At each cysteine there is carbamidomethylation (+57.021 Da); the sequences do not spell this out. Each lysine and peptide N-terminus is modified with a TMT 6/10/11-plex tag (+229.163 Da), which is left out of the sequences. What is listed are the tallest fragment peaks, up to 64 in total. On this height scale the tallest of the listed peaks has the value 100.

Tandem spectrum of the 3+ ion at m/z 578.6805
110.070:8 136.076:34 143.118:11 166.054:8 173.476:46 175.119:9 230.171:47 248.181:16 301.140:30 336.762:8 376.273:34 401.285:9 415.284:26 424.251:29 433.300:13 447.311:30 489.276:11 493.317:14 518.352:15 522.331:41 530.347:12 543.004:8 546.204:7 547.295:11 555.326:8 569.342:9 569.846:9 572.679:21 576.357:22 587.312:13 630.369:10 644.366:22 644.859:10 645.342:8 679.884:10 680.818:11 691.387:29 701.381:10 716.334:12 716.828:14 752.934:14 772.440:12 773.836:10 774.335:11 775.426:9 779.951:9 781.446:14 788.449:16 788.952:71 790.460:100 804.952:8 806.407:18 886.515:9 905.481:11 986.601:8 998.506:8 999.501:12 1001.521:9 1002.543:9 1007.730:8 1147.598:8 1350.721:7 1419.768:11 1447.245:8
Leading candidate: KLEVDDEAK
Estimated confidence: high
Modified residues: only the fixed ones; Monoisotopic mass: 1733.0180 Da; Precursor error: +1.0 ppm; Bonds covered: 7 of 8; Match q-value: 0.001; Order not fixed by the main ion series: L2-E3
Labelled peaks:
230.17	cleaved tag
376.27	y1
415.28	b3^2
447.31	y2
522.33	b5^2
572.68	p-H2O^3
576.36	y3
644.37	b7^2
679.88	b8^2
691.39	y4
806.41	y5
905.48	y6
1147.60	y8

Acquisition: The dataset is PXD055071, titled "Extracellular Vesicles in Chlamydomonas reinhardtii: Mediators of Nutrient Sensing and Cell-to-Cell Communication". The sample derives from Chlamydomonas reinhardtii. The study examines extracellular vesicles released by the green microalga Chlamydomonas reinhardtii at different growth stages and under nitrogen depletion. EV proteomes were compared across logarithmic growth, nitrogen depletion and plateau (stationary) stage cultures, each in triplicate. Sample conditions: material: extracellular vesicles from culture medium. Proteins were digested with trypsin. The instrument in this experiment was Orbitrap Fusion; ions were fragmented by HCD.